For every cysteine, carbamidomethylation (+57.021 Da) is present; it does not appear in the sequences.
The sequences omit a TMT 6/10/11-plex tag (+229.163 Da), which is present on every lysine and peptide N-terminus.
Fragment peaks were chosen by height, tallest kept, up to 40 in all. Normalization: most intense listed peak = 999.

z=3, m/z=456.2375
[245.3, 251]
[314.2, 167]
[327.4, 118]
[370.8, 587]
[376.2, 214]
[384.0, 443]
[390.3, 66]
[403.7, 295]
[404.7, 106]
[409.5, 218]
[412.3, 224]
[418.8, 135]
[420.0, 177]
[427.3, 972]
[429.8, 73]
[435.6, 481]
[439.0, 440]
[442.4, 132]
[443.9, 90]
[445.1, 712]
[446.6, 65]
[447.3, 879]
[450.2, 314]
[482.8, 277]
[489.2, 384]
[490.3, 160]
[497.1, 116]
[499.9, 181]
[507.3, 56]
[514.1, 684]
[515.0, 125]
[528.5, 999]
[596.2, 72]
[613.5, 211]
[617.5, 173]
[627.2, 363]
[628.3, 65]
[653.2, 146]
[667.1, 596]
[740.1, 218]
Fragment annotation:
m/z 514.1: y4+
m/z 314.2: y5++ +I
m/z 427.3: b6++
m/z 507.3: b7++ +C
m/z 370.8: y6++ or b5++
m/z 627.2: y5+ or b4+
m/z 740.1: y6+ or b5+
m/z 450.2: prec-H2O+++
m/z 515.0: y4+ iso1
Assignment: DAPNLICTPH
Confidence: speculative, 25%
Close rivals: none close
Neutral mass: 1365.691 Da

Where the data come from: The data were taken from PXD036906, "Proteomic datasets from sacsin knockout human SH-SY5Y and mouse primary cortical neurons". The origin of the sample is Mus musculus. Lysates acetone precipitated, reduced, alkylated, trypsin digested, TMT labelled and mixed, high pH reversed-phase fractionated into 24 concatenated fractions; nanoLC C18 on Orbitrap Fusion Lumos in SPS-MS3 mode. Proteolysis was carried out with trypsin. These are CID spectra. Fragments were measured at unit resolution, so match them within 0.5 m/z.